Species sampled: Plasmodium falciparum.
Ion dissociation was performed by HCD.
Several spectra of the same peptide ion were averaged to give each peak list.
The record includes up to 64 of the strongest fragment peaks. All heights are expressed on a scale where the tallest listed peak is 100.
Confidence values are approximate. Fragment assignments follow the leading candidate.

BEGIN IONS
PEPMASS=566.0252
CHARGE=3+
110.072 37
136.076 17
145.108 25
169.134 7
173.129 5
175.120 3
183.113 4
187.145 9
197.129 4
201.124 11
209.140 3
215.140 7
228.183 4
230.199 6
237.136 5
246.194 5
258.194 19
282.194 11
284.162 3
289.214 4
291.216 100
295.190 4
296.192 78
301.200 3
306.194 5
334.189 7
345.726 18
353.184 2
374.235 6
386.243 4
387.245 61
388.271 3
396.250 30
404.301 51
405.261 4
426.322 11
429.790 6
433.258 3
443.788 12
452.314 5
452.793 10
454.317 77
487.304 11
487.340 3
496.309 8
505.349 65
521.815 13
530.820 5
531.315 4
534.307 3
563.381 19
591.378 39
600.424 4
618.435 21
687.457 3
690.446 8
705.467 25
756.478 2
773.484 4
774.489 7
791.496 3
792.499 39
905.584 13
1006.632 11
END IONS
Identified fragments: y(1) (291.22); y(2) (404.30); y(3) (505.35); y(4) (618.44); y(5) (705.47); y(6) (792.50); y(7) (905.58); y(8) (1006.63); b(1) (258.19); b(3) (454.32); b(4) (591.38); b(4) 2+ (296.19); b(5) (690.45); b(5) 2+ (345.73); b(6) (791.50); b(6) 2+ (396.25); b(7) 2+ (452.79); b(8) 2+ (496.31); y(3)-H2O (487.34); y(4)-H2O (600.42); y(5)-H2O (687.46); y(6)-H2O (774.49); b(6)-H2O (773.48); b(6)-H2O 2+ (387.25); b(7)-H2O 2+ (443.79); b(8)-H2O 2+ (487.30); b(9)-H2O 2+ (530.82); a(1) (230.20); a(3) (426.32); a(4) (563.38); internal PV-CO (169.13); internal VT-CO (173.13); internal VT-H2O (183.11); internal TL-CO (187.15); internal PV (197.13); internal VT (201.12); internal VH-CO (209.14); internal TL (215.14); internal VH (237.14); internal PVH (334.19); internal PVHV (433.26); internal PVHVT (534.31); imm(H) (110.07); intact tag (145.11); b(9)-H2O 2+ M+1 (531.32)
Leading candidate: [iTRAQ4plex]-LPVHVTLSSLTIK[iTRAQ4plex]
Probability correct: 99%
Mods: an iTRAQ 4-plex tag on the N-terminus and an iTRAQ 4-plex tag on K13
Calculated mass: 1695.0538 Da
Matched intensity: 90%
Residues whose order the peaks leave open: P2-V3